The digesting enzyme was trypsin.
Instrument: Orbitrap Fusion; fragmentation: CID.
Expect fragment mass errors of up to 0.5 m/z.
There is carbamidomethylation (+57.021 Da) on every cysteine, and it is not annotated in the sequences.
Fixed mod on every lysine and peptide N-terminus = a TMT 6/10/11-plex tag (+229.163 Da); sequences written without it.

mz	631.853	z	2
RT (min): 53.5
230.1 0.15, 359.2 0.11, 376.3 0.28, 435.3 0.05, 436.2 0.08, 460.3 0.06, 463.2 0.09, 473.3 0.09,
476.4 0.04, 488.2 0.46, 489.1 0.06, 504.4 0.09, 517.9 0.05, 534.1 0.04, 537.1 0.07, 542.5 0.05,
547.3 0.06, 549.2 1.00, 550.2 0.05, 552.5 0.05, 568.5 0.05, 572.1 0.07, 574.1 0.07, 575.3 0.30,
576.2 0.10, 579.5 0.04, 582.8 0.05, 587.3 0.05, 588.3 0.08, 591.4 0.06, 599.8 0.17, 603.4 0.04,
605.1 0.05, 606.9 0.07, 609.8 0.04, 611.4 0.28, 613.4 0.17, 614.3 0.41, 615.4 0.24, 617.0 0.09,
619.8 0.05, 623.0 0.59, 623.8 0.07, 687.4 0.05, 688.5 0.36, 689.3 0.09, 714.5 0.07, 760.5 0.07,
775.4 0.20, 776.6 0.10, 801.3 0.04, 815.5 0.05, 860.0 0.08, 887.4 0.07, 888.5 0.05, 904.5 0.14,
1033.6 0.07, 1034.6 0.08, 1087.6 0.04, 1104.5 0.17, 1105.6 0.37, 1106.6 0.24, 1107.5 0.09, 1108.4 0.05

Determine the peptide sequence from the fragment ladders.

Neutral mass 1261.691 Da (precursor m/z 631.853, 2+).

y ions: C-terminus first, starting mass water plus a proton (19.018):
y1 376.3: +357.3 = K(+229.16)
y2 463.2: +86.9 = S
y3 591.4: +128.2 = Q
y4 688.5: +97.1 = P
y5 775.4: +86.9 = S
y6 904.5: +129.1 = E
From the last y ion to the whole peptide (MH+): 358.2 = E with the terminal +229.16

For the b series, read from the N-terminus and start from a proton (1.007):
b1 359.2: +358.2 = E with the terminal +229.16
b2 488.2: +129.0 = E
b3 575.3: +87.1 = S

Matched peptide: EESPQSK. Calculated mass: 1261.692 Da.

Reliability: firm
Peaks accounted for: b1 359.2 | y1 376.3 | a2 460.3 | y2 463.2 | b2 488.2 | b2 13C 489.1 | a3 547.3 | b3 575.3 | b3 13C 576.2 | y3 591.4 | prec-H2O^2+ 623.0 | y4 688.5 | y4 13C 689.3 | y5 775.4 | y6 904.5